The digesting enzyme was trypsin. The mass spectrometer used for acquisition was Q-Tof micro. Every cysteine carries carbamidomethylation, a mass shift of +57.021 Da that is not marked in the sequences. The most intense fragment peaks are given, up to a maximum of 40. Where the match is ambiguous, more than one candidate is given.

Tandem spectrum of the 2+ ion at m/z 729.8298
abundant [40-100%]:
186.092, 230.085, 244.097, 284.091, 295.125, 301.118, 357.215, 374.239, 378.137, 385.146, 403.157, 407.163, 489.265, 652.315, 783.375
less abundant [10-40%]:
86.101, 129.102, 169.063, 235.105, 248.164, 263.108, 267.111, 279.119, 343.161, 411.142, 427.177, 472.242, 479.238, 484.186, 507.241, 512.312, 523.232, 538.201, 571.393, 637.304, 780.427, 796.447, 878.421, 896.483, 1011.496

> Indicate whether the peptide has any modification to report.
No, there is none to report.

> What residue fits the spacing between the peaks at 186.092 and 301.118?
For a gap of 115.026, the match is aspartate (D), with residue mass 115.027.

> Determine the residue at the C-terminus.
Lysine, K.

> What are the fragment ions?
374.239 (y3), 489.265 (y4), 652.315 (y5), 783.375 (y6), 896.483 (y7), 1011.496 (y8), 637.304 (y10^2+), 186.092 (b2), 301.118 (b3), 129.102 (y1-18), 357.215 (y3-17), 472.242 (y4-17), 878.421 (y7-18), 169.063 (b2-17), 284.091 (b3-17), 244.097 (internal-DQ), 263.108 (internal-DF), 343.161 (internal-DQV), 378.137 (internal-DFD), 407.163 (internal-YDQ), 507.241 (internal-FDLM), 523.232 (internal-DLMY), 538.201 (internal-MYDQ)

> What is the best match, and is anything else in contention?
#1 ANDFDLMYDQVK (prob. 0.99)

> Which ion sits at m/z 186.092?
The peak at m/z 186.092 is the ion b2, which here means the first 2 residues (AN), charge 1+.

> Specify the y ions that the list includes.
y3, y4, y5, y6, y7, y8 and y10.

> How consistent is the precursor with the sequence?
The expected m/z is 729.8321, making the error -3.2 ppm.

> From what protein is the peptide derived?
Phosphoribulokinase (VNO77_40328, A0AAN9PRW1, Canavalia gladiata), residues 138 to 149.